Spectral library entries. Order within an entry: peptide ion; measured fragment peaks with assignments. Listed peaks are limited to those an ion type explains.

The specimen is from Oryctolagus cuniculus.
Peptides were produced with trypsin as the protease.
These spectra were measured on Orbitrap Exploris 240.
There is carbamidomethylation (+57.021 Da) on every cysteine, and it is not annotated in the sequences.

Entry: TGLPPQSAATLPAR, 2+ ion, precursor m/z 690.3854
112.09	58	immonium R-NH3
158.09	113	y1-NH3
175.12	588	y1
313.15	66	int PQS
343.21	91	y3
506.28	215	y10²⁺
554.81	999	y11²⁺
628.38	104	y6
699.42	92	y7
786.45	256	y8
914.51	143	y9
1011.56	366	y10
1108.62	232	y11
Probability correct: 98%

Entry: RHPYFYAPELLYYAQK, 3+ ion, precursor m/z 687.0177
110.07	180	immonium H
120.08	453	immonium F
129.10	370	y1-H2O
130.09	115	y1-NH3
136.08	999	immonium Y
147.11	192	y1
169.10	43	int AP
199.11	65	int PE-CO
199.18	81	int LL-CO
207.11	37	int YA-CO
215.14	54	int EL-CO
227.10	109	int PE
227.18	56	int LL
235.11	56	int YA
243.13	49	int EL
258.14	53	y2-NH3
277.65	41	b4²⁺
294.17	53	b2
299.14	156	int YY-CO
327.13	67	int YY
340.19	65	int PEL
346.21	44	y3
351.18	58	b5²⁺
509.28	60	y4
554.28	80	b4
672.34	77	y5
701.35	183	b5
785.42	58	y6
836.42	63	a6
864.43	81	b6
898.51	64	y7
907.46	128	a7
935.46	104	b7
1124.61	76	y9
Probability correct: 99%

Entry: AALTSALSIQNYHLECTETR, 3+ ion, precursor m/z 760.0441
110.07	434	immonium H
115.09	287	a2
133.04	137	immonium C(cam)
136.08	999	immonium Y
143.08	299	b2
173.13	151	int LS-CO
175.12	514	y1
201.12	240	int LS
215.14	200	int LT
256.17	252	b3
276.17	216	y2
666.29	156	y5
717.31	235	y11-NH3²⁺
782.37	126	y12²⁺
795.33	374	y6
825.88	272	y13²⁺
882.43	194	y14²⁺
908.41	414	y7
917.94	137	y15²⁺
961.47	162	y16²⁺
1043.50	163	b19-H2O²⁺
1045.47	515	y8
1208.55	265	y9
1322.59	283	y10
1450.65	255	y11
Probability correct: 99%